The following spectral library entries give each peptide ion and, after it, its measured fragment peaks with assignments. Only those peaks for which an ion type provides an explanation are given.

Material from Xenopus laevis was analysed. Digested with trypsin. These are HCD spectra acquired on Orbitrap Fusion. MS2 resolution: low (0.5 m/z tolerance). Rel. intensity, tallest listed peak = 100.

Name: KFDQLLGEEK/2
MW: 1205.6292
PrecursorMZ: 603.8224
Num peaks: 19
129.06 100 y1-H2O
147.06 36 y1
258.12 28 b2-H2O or y2-H2O
276.16 33 y2 or b2
391.12 16 b3
457.18 11 y8-H2O 2+ or b8-H2O 2+
462.19 31 y4
463.10 7 y4 iso1
575.23 24 y5
576.28 11 y5 iso1
615.18 6 b5-NH3
688.43 11 y6
745.48 8 b6
799.42 10 y7-NH3
816.37 12 y7
931.43 44 y8
1060.54 9 b9
1078.49 43 y9
1079.48 33 y9 iso1
Est. probability: 99%

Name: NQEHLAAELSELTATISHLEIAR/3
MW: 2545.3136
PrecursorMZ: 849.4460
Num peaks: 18
243.08 50 b2
341.24 52 y3-H2O
471.19 39 y4-NH3
538.36 43 b10-H2O 2+
555.98 49 y10 2+
612.01 50 b11 2+
738.33 52 y6
754.35 45 b14 2+
938.48 70 y8
1039.45 88 y9
1088.44 72 y20 2+
1094.32 81 b20 2+
1211.65 100 y11
1212.68 88 y11 iso1
1324.86 33 y12
1540.84 22 y14
1653.92 23 y15
1704.76 9 b16-NH3
Est. probability: 99%

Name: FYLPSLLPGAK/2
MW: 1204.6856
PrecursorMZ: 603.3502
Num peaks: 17
129.04 25 y1-H2O
136.11 61 imm(Y)
147.09 16 y1
201.13 12 y2-NH3
283.12 100 a2
311.14 72 b2
372.20 73 y4
373.14 18 y4 iso1
391.86 49 y8 2+
448.48 17 y9 2+
485.25 9 y5
685.47 12 y7
782.46 89 y8
783.42 52 y8 iso1
895.49 17 y9
896.50 7 y9 iso1
1058.52 5 y10
Est. probability: 99%

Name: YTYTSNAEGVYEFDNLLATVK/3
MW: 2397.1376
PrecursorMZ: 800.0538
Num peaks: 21
120.25 32 imm(F)
129.12 48 y1-H2O
136.06 100 imm(Y)
147.15 20 y1
228.08 15 y2-H2O
237.18 18 a2
265.06 28 b2
330.17 22 y3-NH3
347.32 23 y3
410.14 13 b3-H2O
418.23 21 y4
531.20 22 y5
758.36 20 y7
873.49 25 y8
987.36 16 b9
1020.61 43 y9
1021.48 17 y9 iso1
1149.62 15 y10
1312.70 21 y11
1313.63 16 y11 iso1
1468.92 6 y13
Est. probability: 99%

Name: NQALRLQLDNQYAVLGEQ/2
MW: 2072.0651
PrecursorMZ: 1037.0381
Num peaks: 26
129.16 39 y1-H2O
136.13 39 imm(Y)
147.07 100 y1
243.14 26 b2
276.13 28 y2
315.21 18 y3-H2O
333.12 21 y3
446.15 65 y4
447.33 18 y4 iso1
545.36 36 y5
583.29 26 b5
729.59 45 b12 2+
764.97 37 b13 2+
824.33 29 b7 or y14 2+
937.60 45 b8
938.52 18 b8 iso1
1052.72 52 b9
1166.60 21 b10
1294.59 23 b11
1295.59 22 b11 iso1
1440.77 15 b12-NH3
1528.71 33 b13
1529.65 32 b13 iso1
1627.87 16 b14
1740.86 22 b15
1743.00 18 y15-NH3
Est. probability: 99%

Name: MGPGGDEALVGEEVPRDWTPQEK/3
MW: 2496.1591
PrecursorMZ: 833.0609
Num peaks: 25
129.14 7 y1-H2O
147.13 5 y1
276.14 7 y2
286.11 5 b3
483.18 3 y4-H2O
501.22 16 y4
502.27 5 y4 iso1
585.29 4 y5-NH3
628.43 5 y10 2+
693.04 4 y11 2+
697.38 4 b8-H2O
770.73 100 y21 3+
785.99 26 y13 2+
789.70 38 y22 3+
835.59 27 y14 2+
892.18 23 y15 2+
927.64 27 y16 2+
983.05 4 y17-H2O 2+
992.26 19 y17 2+
1106.88 25 y20 2+
1156.59 11 y9
1157.54 7 y9 iso1
1570.66 4 y13
1571.74 5 y13 iso1
1669.79 1 y14
Est. probability: 99%